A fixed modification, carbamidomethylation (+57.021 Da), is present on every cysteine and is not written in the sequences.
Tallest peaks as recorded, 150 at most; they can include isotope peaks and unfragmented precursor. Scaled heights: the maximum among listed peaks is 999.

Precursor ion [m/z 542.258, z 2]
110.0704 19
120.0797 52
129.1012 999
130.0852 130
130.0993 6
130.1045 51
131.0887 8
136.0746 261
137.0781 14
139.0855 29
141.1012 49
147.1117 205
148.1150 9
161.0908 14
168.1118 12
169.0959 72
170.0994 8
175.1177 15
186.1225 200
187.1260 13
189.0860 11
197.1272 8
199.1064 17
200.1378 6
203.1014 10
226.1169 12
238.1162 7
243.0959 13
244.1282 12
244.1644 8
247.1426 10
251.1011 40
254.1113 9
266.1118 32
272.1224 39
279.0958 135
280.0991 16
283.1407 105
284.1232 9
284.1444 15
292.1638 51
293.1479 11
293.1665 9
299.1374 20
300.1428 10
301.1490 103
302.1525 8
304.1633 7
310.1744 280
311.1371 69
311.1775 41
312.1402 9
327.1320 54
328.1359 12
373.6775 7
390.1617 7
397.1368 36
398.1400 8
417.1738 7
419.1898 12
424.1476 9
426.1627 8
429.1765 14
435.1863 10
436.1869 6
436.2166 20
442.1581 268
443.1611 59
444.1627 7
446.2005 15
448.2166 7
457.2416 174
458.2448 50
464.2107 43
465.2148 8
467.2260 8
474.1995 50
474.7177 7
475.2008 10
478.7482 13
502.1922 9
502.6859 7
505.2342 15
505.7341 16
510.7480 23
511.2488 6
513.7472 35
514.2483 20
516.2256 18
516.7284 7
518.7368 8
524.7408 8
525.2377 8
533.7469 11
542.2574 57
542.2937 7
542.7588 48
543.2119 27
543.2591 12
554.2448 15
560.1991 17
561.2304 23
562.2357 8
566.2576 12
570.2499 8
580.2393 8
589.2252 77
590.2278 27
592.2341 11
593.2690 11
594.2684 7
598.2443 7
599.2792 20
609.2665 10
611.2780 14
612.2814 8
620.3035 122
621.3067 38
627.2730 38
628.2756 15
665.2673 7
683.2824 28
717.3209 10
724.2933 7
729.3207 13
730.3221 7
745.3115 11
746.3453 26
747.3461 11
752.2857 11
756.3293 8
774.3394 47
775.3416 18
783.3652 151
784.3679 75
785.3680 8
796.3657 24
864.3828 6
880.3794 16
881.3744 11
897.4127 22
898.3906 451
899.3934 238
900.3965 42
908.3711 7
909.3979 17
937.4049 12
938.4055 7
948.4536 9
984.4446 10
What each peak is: 120.0797 immonium F, 129.1012 y1-H2O, 130.0852 y1-NH3, 130.1045 y1-H2O isotope, 131.0887 y1-NH3 isotope, 136.0746 immonium Y, 137.0781 immonium Y isotope, 147.1117 y1, 148.1150 y1 isotope, 168.1118 b2-H2O, 169.0959 b2-NH3, 170.0994 b2-NH3 isotope, 186.1225 b2, 187.1260 b2 isotope, 244.1282 int KD, 251.1011 int DY-CO, 279.0958 int DY, 280.0991 int DY isotope, 283.1407 b3-H2O, 284.1232 b3-NH3, 284.1444 b3-H2O isotope, 292.1638 y2-H2O, 293.1479 y2-NH3, 293.1665 y2-H2O isotope, 299.1374 int YY-CO, 300.1428 int YY-CO isotope, 301.1490 b3, 302.1525 b3 isotope, 310.1744 y2, 311.1371 int YF, 311.1775 y2 isotope, 312.1402 int YF isotope, 327.1320 int YY, 328.1359 int YY isotope, 436.2166 a4, 442.1581 int DYY, 443.1611 int DYY isotope, 444.1627 int DYY 2nd isotope, 446.2005 b4-H2O, 457.2416 y3, 458.2448 y3 isotope, 464.2107 b4, 465.2148 b4 isotope, 474.1995 int YYF, 475.2008 int YYF isotope, 505.2342 y7-NH3++, 505.7341 y7-NH3++ isotope, 513.7472 y7++, 514.2483 y7++ isotope, 533.7469 p-NH3++, 542.2574 p++, 542.7588 p++ isotope, 543.2591 p++ 2nd isotope, 570.2499 int KDYY, 589.2252 int DYYF, 590.2278 int DYYF isotope, 599.2792 a5, 609.2665 b5-H2O, 620.3035 y4, 621.3067 y4 isotope, 627.2730 b5, 628.2756 b5 isotope, 746.3453 a6, 747.3461 a6 isotope, 756.3293 b6-H2O, 774.3394 b6, 775.3416 b6 isotope, 783.3652 y5, 784.3679 y5 isotope, 785.3680 y5 2nd isotope, 880.3794 y6-H2O, 898.3906 y6, 899.3934 y6 isotope, 900.3965 y6 2nd isotope, 937.4049 b7, 938.4055 b7 isotope
First choice: GKDYYFYK (confidence 99%)
Modified residues: none
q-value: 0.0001
Protein: Aspartyl protease (Fjoh_4024, A5FCP0)
Position in protein: 48-55
Species: Flavobacterium johnsoniae
Apparently also in the isolation window: TSTLEDYEK/2 at m/z 543.25, with 189.0860 b2, 554.2448 y4, 683.2824 y5, 796.3657 y6, 897.4127 y7, 984.4446 y8

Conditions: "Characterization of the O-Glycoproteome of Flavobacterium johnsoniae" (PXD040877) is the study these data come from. The biological material was derived from Flavobacterium johnsoniae UW101. Sample conditions: strain: UW101; material: soluble fraction; extract: SDS-PAGE gel bands, trypsin digest. Enzymatic digestion was performed using trypsin. What were the spectra measured on? Orbitrap Fusion Lumos.